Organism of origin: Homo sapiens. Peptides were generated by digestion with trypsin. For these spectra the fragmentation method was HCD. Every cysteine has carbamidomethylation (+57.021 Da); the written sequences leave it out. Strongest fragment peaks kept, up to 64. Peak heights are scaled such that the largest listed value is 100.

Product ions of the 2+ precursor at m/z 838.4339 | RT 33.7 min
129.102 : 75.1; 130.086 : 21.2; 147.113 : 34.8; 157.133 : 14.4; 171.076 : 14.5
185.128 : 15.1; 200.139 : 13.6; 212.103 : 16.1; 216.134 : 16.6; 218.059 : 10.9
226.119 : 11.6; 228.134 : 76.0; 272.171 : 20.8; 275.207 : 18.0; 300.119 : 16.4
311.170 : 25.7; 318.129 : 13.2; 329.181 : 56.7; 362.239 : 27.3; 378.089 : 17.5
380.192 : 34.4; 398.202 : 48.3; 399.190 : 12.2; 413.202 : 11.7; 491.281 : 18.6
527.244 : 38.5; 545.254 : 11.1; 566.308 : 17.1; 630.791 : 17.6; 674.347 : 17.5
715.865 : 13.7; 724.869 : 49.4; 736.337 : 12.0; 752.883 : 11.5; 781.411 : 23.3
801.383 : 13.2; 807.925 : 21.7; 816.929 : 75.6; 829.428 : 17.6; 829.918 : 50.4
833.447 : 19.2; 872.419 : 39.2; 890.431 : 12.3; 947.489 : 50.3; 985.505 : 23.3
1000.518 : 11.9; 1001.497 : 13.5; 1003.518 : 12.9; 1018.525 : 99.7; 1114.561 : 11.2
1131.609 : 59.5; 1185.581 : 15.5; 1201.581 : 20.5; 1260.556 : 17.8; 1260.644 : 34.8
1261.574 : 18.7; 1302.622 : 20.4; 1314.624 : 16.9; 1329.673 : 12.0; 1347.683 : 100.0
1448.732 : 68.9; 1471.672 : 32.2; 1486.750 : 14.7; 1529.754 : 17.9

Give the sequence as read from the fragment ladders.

Precursor neutral mass is 1674.853 Da (m/z 838.4339, charge state 2+).

y ions in order from the C-terminus, measured from water plus a proton (19.018):
y1 147.113: +128.095 = K
y2 275.207: +128.094 = K
y3 362.239: +87.032 = S
y4 491.281: +129.042 = E
y? 833.447: +342.166 = possibly R + W
y? 947.489: +114.042 = N
y? 1018.525: +71.036 = A
y? 1131.609: +113.084 = L/I
y? 1260.644: +129.035 = E
y? 1347.683: +87.039 = S
y? 1448.732: +101.049 = T
Mass difference, last y ion to MH+: 227.13 = possibly A + R, or L/I + N, or Q + V

In the b series, reading runs from the N-terminus and begins at a proton (1.007):
b2 228.134: +227.127 = possibly A + R, or L/I + N, or Q + V
b3 329.181: +101.047 = T
b5 545.254: +216.073 = possibly D + T, or E + S
b? 1185.581: +640.327 = residues left unassigned
b? 1314.624: +129.043 = E
b? 1529.754: +215.130 = possibly K + S
The last b ion falls 128.10 short of MH+ minus water, which corresponds to K

That gives [227.127]TSELAN[342.166]ESKK; these steps do not settle the rest. Mass does not tell L from I, so L stands for either.

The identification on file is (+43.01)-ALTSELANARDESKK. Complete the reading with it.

227.127 Da is (+43.01)-AL, whose residues add up to 227.127.
342.166 Da is ARD, whose residues add up to 342.165.
Its calculated mass is 1674.854 Da, and the precursor gives 1674.853.

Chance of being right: 99%
Interpreted peaks:
ion	m/z
y1	147.113
y2	275.207
y3	362.239
y4	491.281
y7	833.447
y8	947.489
y9	1018.525
y10	1131.609
y10(2+)	566.308
y11	1260.644
y12	1347.683
y12(2+)	674.347
y13	1448.732
y13(2+)	724.869
y14(2+)	781.411
b2	228.134
b3	329.181
b5	545.254
b11	1185.581
b12	1314.624
b14	1529.754
y1-18	129.102
y1-17	130.086
y9-18	1000.518
y9-17	1001.497
y12-18	1329.673
y13-18(2+)	715.865
b3-18	311.170
b4-18	398.202
b5-18	527.244
a2	200.139
p-18(2+)	829.428
p-17(2+)	829.918
LA-28 internal	157.133
LA internal	185.128
SK internal	216.134
TSE-18 internal	300.119
TSE internal	318.129